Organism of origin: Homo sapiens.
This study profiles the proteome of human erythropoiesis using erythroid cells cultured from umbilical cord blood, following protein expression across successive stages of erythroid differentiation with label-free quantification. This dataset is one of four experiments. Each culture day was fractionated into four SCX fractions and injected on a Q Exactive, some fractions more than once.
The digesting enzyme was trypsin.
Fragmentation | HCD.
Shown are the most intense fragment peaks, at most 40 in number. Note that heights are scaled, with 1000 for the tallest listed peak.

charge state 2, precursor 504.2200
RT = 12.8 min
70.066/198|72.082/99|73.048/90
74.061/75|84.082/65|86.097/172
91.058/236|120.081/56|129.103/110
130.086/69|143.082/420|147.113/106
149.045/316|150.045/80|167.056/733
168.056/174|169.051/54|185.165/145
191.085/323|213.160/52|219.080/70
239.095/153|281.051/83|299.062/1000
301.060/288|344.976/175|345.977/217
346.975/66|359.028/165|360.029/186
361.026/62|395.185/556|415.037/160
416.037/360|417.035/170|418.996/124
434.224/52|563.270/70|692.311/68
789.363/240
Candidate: SMPEQ(deam)TGEK
Match probability: 0.99
Modifications: deamidation on Q5
Precursor mass error: -2.3 ppm
Intensity explained: 26%
Protein match: Large ribosomal subunit protein eL30 (RPL30, P62888)
Neutral mass: 1006.425 Da
Annotated peaks: 147.113 -> y1; 434.224 -> y4; 563.270 -> y5; 692.311 -> y6; 789.363 -> y7; 395.185 -> y7^2; 219.080 -> b2; 129.103 -> y1-H2O; 130.086 -> y1-NH3; 191.085 -> a2; 70.066 -> Imm-P; 74.061 -> Imm-T; 84.082 -> Imm-K-NH3